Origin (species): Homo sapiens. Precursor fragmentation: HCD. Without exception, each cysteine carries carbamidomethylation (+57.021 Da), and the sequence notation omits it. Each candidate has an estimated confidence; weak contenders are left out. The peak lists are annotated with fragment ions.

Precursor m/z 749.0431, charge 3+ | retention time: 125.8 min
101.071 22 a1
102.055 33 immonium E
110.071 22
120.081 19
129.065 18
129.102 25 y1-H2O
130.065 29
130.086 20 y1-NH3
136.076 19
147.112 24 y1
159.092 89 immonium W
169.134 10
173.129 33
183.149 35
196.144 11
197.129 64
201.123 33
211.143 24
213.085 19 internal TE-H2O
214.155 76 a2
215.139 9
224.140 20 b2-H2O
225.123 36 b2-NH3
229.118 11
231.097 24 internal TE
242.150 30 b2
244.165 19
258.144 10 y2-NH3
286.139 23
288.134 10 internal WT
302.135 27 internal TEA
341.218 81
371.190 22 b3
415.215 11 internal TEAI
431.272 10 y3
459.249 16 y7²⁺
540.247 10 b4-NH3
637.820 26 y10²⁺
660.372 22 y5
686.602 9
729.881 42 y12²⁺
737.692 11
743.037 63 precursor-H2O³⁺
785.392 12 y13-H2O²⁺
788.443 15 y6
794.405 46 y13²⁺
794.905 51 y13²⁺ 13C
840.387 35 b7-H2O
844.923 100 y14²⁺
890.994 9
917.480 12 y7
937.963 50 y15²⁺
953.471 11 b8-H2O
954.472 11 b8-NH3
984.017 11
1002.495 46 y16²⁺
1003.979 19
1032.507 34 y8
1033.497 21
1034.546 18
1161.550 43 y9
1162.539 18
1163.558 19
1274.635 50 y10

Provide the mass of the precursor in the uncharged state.
It comes to 2244.107 Da, via (m/z − 1.00728) × 3.

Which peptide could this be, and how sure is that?
QLEWTEAILEDEQTQRQK
Reliability: 0.99

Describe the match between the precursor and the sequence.
Expected m/z 749.0414; deviation +2.3 ppm.

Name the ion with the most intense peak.
The ion observed at m/z 844.923 is y14²⁺. It represents the last 14 residues (TEAILEDEQTQRQK), charge 2+.

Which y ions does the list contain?
y1, y3, y5, y6, y7, y8, y9, y10, y12, y13, y14, y15 and y16.